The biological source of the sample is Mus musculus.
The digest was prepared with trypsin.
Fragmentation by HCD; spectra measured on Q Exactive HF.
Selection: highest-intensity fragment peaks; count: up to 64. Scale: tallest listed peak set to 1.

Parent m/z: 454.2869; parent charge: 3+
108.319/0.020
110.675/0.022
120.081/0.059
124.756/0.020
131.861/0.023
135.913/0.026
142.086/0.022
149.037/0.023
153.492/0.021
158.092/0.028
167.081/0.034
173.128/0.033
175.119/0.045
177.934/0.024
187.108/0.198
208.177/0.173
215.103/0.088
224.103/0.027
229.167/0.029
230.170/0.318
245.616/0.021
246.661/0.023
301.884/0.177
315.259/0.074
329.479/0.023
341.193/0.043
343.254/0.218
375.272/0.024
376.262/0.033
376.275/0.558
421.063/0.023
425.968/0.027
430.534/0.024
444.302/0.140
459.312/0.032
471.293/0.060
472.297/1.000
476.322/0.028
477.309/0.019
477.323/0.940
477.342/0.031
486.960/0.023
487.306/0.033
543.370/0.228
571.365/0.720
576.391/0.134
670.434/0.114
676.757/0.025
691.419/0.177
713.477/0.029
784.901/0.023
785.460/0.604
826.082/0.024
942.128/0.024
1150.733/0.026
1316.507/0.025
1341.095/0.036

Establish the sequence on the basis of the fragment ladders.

The precursor at m/z 454.2869 with charge 3+ has a neutral mass of 1359.839 Da.

With water plus a proton (19.018) as the starting point, the y ladder from the C-terminus reads:
y1 376.275: +357.257 = K(+229.16)
y2 477.323: +101.048 = T
y3 576.391: +99.068 = V
y4 691.419: +115.028 = D
MH+ exceeds the last y ion by 669.43, corresponding to a gap, not read here

b fragments, read from the N-terminus, starting with one proton (1.007):
b1 343.254: +342.247 = L/I with the terminal +229.16
b2 472.297: +129.043 = E
b3 571.365: +99.068 = V
b4 670.434: +99.069 = V
b5 785.460: +115.026 = D
Remainder from the last b ion to MH+ minus water: 557.38 = a gap, not read here

Calculated mass 1359.838 Da; matched peptide (+229.16)-LEVVDVTK(+229.16). The ladders do not distinguish L from I.

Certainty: 0.99
Marked peaks: 376.275 [y1] | 477.323 [y2] | 576.391 [y3] | 691.419 [y4] | 343.254 [b1] | 472.297 [b2] | 571.365 [b3] | 670.434 [b4] | 785.460 [b5] | 459.312 [y2-H2O] | 315.259 [a1] | 444.302 [a2] | 543.370 [a3] | 187.108 [int. VD-CO] | 215.103 [int. VD] | 230.170 [tag ion]